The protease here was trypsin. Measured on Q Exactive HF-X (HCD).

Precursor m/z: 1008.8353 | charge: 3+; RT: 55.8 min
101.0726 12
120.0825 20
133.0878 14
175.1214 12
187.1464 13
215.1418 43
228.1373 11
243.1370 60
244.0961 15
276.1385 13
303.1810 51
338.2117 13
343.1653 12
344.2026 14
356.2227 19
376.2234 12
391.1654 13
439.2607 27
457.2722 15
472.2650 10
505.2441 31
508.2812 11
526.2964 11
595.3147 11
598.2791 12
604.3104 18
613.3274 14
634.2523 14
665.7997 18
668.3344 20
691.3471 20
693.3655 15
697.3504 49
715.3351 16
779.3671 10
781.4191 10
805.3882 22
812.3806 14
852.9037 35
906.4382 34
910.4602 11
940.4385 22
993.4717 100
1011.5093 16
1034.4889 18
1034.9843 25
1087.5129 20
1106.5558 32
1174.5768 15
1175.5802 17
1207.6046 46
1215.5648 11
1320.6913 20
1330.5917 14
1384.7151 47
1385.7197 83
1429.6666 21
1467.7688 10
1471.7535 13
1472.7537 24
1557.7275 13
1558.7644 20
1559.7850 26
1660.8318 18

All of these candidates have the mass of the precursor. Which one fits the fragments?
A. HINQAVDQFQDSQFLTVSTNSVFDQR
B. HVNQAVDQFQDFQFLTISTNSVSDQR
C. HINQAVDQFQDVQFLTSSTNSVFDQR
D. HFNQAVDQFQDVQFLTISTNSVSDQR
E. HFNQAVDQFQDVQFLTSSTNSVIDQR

Option: D; peptide: HFNQAVDQFQDVQFLTISTNSVSDQR. Matched fragment ions of the b and y series: 3 for A, 17 for B, 3 for C, 25 for D and 20 for E.

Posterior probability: 99%
Fragment assignments: y9+ at 993.4717, y2+ at 303.1810, b6+ at 697.3504, y11+ at 1207.6046, int(LT) at 215.1418, b14++ at 852.9037, y8+ at 906.4382, y10+ at 1106.5558, y4+ at 505.2441, y7+ at 805.3882, b8+ at 940.4385, b12+ at 1429.6666, imm F at 120.0825, b9+ at 1087.5129, y6+ at 691.3471, y12+ at 1320.6913, y5+ at 604.3104, b11++ at 665.7997, b12++ at 715.3351, int(DQ) at 244.0961, b11+ at 1330.5917, b7+ at 812.3806, b13+ at 1557.7275, int(LT-CO) at 187.1464, int(QF) at 276.1385, int(DQF) at 391.1654, b5+ at 598.2791, y1+ at 175.1214, int(VDQ) at 343.1653, imm Q at 101.0726, b10+ at 1215.5648, int(VQ) at 228.1373, b13++ at 779.3671, y13+ at 1467.7688
Probable co-eluting peptide: ELLTSSPIYTEIYETQK (2+), giving b2+ at 243.1370, b3+ at 356.2227, y3+ at 376.2234, b4+ at 457.2722, y5+ at 668.3344, y6+ at 781.4191, y7+ at 910.4602, y8+ at 1011.5093, y9+ at 1174.5768, y11+ at 1384.7151, y12+ at 1471.7535